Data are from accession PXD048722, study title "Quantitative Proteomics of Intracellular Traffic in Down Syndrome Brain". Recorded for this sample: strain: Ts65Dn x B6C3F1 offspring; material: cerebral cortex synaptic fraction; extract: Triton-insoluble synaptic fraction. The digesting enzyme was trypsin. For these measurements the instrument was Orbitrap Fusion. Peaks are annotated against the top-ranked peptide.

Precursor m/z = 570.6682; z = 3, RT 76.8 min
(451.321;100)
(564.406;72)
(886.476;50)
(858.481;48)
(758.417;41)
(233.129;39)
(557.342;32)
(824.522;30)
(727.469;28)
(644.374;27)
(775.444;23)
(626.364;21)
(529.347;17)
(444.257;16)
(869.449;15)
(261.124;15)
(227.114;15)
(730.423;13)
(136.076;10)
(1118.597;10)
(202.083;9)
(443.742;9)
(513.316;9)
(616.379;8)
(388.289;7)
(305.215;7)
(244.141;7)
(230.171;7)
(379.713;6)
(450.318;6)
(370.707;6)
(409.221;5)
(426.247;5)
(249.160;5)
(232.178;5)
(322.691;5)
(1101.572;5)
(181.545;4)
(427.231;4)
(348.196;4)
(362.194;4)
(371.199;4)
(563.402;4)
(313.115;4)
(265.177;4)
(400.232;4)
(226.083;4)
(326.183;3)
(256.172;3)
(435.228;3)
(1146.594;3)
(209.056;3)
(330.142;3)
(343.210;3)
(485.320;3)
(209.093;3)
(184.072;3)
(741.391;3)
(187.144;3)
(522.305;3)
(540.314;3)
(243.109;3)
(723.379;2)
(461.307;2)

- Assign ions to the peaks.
  m/z 451.321: y1 +K(tmtpro)
m/z 564.406: y2 +I
m/z 727.469: y3 +Y
m/z 824.522: y4 +P
m/z 244.141: b2 +SR
m/z 343.210: b3 +V
m/z 444.257: b4 +T
m/z 557.342: b5 +L
m/z 644.374: b6 +S
m/z 322.691: b6²⁺
m/z 758.417: b7 +N
m/z 379.713: b7²⁺
m/z 886.476: b8 +Q
m/z 443.742: b8²⁺
m/z 1146.594: b10 +PY
m/z 227.114: b2-NH3
m/z 326.183: b3-NH3
m/z 426.247: b4-H2O
m/z 427.231: b4-NH3
m/z 540.314: b5-NH3
m/z 626.364: b6-H2O
m/z 741.391: b7-NH3
m/z 370.707: b7-H2O²⁺
m/z 371.199: b7-NH3²⁺
m/z 869.449: b8-NH3
m/z 435.228: b8-NH3²⁺
m/z 529.347: a5
m/z 616.379: a6
m/z 730.423: a7
m/z 858.481: a8
m/z 1118.597: a10
m/z 184.072: SN-H2O internal
m/z 202.083: SN internal
m/z 233.129: PY-CO internal
m/z 243.109: NQ internal
m/z 261.124: PY internal
m/z 330.142: SNQ internal
m/z 136.076: imm(Y)
m/z 305.215: whole tag

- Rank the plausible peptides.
  #1 SRVTLSNQPYIK(tmtpro) [99%]